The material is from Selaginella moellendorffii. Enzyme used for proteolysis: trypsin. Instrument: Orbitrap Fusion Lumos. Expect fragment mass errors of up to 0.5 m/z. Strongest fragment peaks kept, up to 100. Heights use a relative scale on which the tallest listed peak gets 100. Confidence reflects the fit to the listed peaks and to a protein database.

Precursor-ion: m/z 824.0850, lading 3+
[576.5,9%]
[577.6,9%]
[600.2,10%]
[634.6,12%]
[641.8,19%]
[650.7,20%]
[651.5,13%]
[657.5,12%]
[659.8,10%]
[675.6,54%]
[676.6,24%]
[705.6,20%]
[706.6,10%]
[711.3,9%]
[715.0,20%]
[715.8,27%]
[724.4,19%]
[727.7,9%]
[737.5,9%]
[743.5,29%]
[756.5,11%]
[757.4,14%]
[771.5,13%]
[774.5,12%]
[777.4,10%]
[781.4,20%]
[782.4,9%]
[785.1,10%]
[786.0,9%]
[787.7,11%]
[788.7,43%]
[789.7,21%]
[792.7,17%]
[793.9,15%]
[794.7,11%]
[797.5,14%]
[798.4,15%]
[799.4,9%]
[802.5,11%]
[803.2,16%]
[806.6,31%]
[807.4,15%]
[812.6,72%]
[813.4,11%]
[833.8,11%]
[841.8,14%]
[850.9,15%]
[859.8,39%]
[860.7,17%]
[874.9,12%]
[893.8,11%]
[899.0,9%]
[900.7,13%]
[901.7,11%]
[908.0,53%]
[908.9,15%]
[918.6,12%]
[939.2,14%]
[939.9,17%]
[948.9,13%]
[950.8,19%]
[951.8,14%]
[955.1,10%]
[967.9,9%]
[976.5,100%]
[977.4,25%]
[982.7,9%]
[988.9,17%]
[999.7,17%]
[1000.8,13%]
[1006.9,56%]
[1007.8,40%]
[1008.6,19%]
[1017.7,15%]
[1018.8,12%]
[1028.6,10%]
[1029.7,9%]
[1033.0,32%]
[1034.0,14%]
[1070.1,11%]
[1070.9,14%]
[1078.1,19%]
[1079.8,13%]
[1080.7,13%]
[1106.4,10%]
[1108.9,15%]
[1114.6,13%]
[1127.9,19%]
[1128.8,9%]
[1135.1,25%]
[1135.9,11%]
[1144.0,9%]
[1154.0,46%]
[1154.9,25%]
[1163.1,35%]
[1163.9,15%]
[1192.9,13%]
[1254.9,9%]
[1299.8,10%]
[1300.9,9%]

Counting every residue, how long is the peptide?
21 residues in total.

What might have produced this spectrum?
ENYLHNFVQATFFALGEDKVK
Confidence: 0.99
Competing matches: none in contention

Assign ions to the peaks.
y6 = 675.6, y7 = 788.7, y8 = 859.8, y9 = 1006.9, y10 = 1154.0, y10++ = 577.6, y11 = 1254.9, y13++ = 727.7, y14++ = 777.4, y15++ = 850.9, y18++ = 1033.0, b5 = 657.5, b6 = 771.5, b7 = 918.6, b8 = 1017.7, b11++ = 659.8, b13++ = 806.6, y6 isotope = 676.6, y7 isotope = 789.7, y8 isotope = 860.7, y9 isotope = 1007.8, b8 isotope = 1018.8, y10 isotope = 1154.9